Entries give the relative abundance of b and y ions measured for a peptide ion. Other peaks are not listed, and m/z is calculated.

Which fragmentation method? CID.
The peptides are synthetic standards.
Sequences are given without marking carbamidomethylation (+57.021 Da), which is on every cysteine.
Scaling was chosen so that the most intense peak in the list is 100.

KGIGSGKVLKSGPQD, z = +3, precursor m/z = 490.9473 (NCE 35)
186.124 | 4 <b2>
262.103 | 2 <y2>
299.208 | 3 <b3>
314.692 | 4 <b7++>
356.229 | 7 <b4>
359.156 | 8 <y3>
364.227 | 24 <b8++>
372.698 | 1 <y7++>
416.178 | 3 <y4>
420.769 | 24 <b9++>
422.232 | 19 <y8++>
443.261 | 4 <b5>
484.816 | 51 <b10++>
486.280 | 1 <y9++>
500.283 | 9 <b6>
503.210 | 7 <y5>
528.332 | 2 <b11++>
556.843 | 7 <b12++>
558.306 | 3 <y11++>
586.817 | 16 <y12++>
605.369 | 14 <b13++>
628.378 | 38 <b7>
631.305 | 30 <y6>
643.359 | 12 <y13++>
669.399 | 27 <b14++>
671.870 | 100 <y14++>
727.446 | 10 <b8>
744.389 | 51 <y7>
840.530 | 4 <b9>
843.457 | 17 <y8>

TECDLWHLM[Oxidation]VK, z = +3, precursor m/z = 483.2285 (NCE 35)
231.098 | 13 <b2>
322.183 | 3 <y5++>
415.223 | 3 <y6++>
471.692 | 16 <b7++>
506.155 | 5 <b4>
529.279 | 10 <y8++>
609.294 | 100 <y9++>
643.360 | 5 <y5>
673.815 | 17 <y10++>
829.439 | 1 <y6>

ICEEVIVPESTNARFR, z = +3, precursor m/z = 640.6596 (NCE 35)
274.122 | 7 <b2>
403.165 | 4 <b3>
426.228 | 2 <y7++>
532.207 | 3 <b4>
539.275 | 15 <y9++>
588.810 | 14 <y10++>
631.276 | 7 <b5>
694.886 | 18 <y12++>
744.360 | 1 <b6>
759.407 | 22 <y13++>
823.928 | 100 <y14++>
843.428 | 2 <b7>
903.944 | 18 <y15++>

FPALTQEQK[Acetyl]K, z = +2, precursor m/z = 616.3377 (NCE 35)
245.128 | 13 <b2>
316.166 | 17 <b3>
317.218 | 8 <y2>
402.217 | 4 <y6++>
429.250 | 13 <b4>
445.277 | 7 <y3>
494.277 | 3 <y8++>
530.297 | 5 <b5>
542.803 | 100 <y9++>
574.320 | 16 <y4>
658.356 | 4 <b6>
702.378 | 21 <y5>
787.398 | 7 <b7>
803.426 | 83 <y6>
915.457 | 5 <b8>
916.510 | 37 <y7>
987.547 | 47 <y8>
1084.600 | 5 <y9>
1085.563 | 11 <b9>

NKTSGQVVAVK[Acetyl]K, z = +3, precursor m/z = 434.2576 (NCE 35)
147.113 | 2 <y1>
172.600 | 2 <b3++>
243.145 | 4 <b2>
244.627 | 5 <b5++>
293.700 | 44 <y5++>
308.656 | 16 <b6++>
317.218 | 5 <y2>
343.234 | 29 <y6++>
344.193 | 15 <b3>
358.190 | 60 <b7++>
407.263 | 8 <y7++>
407.725 | 100 <b8++>
416.287 | 41 <y3>
443.243 | 22 <b9++>
479.290 | 46 <y9++>
487.324 | 87 <y4>
488.246 | 19 <b5>
492.777 | 5 <b10++>
529.814 | 8 <y10++>
577.830 | 13 <b11++>
586.392 | 54 <y5>
593.861 | 2 <y11++>
616.305 | 25 <b6>
685.461 | 11 <y6>
715.373 | 39 <b7>
814.442 | 2 <b8>

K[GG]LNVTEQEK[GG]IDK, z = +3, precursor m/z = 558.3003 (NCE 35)
262.140 | 44 <y2>
285.174 | 3 <b4++>
309.184 | 6 <y4++>
335.698 | 17 <b5++>
356.229 | 39 <b2>
373.706 | 15 <y5++>
375.224 | 58 <y3>
400.219 | 20 <b6++>
437.735 | 37 <y6++>
464.248 | 26 <b7++>
470.272 | 34 <b3>
502.256 | 20 <y7++>
528.770 | 27 <b8++>
569.341 | 80 <b4>
602.314 | 22 <y9++>
617.362 | 90 <y4>
649.839 | 32 <b9++>
659.336 | 43 <y10++>
670.388 | 60 <b5>
706.381 | 77 <b10++>
715.878 | 12 <y11++>
746.404 | 100 <y5>
763.894 | 69 <b11++>
799.431 | 51 <b6>
874.463 | 67 <y6>
927.489 | 15 <b7>
1003.505 | 30 <y7>
1056.532 | 11 <b8>
1104.553 | 9 <y8>

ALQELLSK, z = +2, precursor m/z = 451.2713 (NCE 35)
147.113 | 3 <y1>
185.128 | 35 <b2>
234.145 | 10 <y2>
313.187 | 21 <b3>
347.229 | 10 <y3>
359.211 | 56 <y6++>
415.753 | 9 <y7++>
442.230 | 20 <b4>
555.314 | 7 <b5>
589.356 | 55 <y5>
668.398 | 9 <b6>
717.414 | 100 <y6>
755.430 | 6 <b7>

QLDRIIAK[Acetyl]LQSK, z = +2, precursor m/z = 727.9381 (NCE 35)
234.145 | 14 <y2>
242.150 | 8 <b2>
357.177 | 3 <b3>
358.719 | 1 <y6++>
362.203 | 15 <y3>
471.803 | 2 <y8++>
475.287 | 45 <y4>
490.798 | 36 <b8++>
513.278 | 11 <b4>
547.340 | 8 <b9++>
549.853 | 50 <y9++>
607.367 | 8 <y10++>
611.369 | 7 <b10++>
626.362 | 10 <b5>
645.393 | 40 <y5>
654.885 | 14 <b11++>
663.909 | 9 <y11++>
716.430 | 42 <y6>
739.446 | 39 <b6>
810.483 | 59 <b7>
829.514 | 15 <y7>
942.598 | 11 <y8>
980.589 | 100 <b8>
1093.673 | 82 <b9>
1098.699 | 11 <y9>
1213.726 | 3 <y10>
1221.731 | 72 <b10>
1308.763 | 24 <b11>
1326.810 | 9 <y11>

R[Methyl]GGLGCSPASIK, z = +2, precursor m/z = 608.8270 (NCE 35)
228.146 | 4 <b2>
260.197 | 14 <y2>
285.167 | 1 <b3>
308.155 | 1 <b6++>
347.229 | 18 <y3>
351.671 | 5 <b7++>
381.694 | 5 <y7++>
398.251 | 8 <b4>
400.198 | 10 <b8++>
410.205 | 3 <y8++>
418.266 | 3 <y4>
435.716 | 13 <b9++>
455.272 | 7 <b5>
466.747 | 3 <y9++>
479.232 | 18 <b10++>
495.258 | 2 <y10++>
515.319 | 37 <y5>
523.769 | 4 <y11++>
535.774 | 5 <b11++>
602.351 | 10 <y6>
615.303 | 15 <b6>
702.335 | 100 <b7>
762.381 | 2 <y7>
799.388 | 2 <b8>
819.403 | 7 <y8>
870.425 | 50 <b9>
957.457 | 78 <b10>
989.508 | 2 <y10>
1046.530 | 13 <y11>
1070.541 | 93 <b11>

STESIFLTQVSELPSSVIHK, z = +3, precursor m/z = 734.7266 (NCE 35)
318.130 | 2 <b3>
384.224 | 1 <y7++>
405.162 | 2 <b4>
440.766 | 1 <y8++>
518.246 | 5 <b5>
548.803 | 1 <y10++>
598.338 | 3 <y11++>
662.367 | 6 <y12++>
665.314 | 2 <b6>
712.891 | 20 <y13++>
767.441 | 7 <y7>
769.433 | 18 <y14++>
778.398 | 2 <b7>
842.967 | 100 <y15++>
880.525 | 1 <y8>
899.509 | 12 <y16++>
943.025 | 30 <y17++>
1007.504 | 39 <b9>
1096.600 | 1 <y10>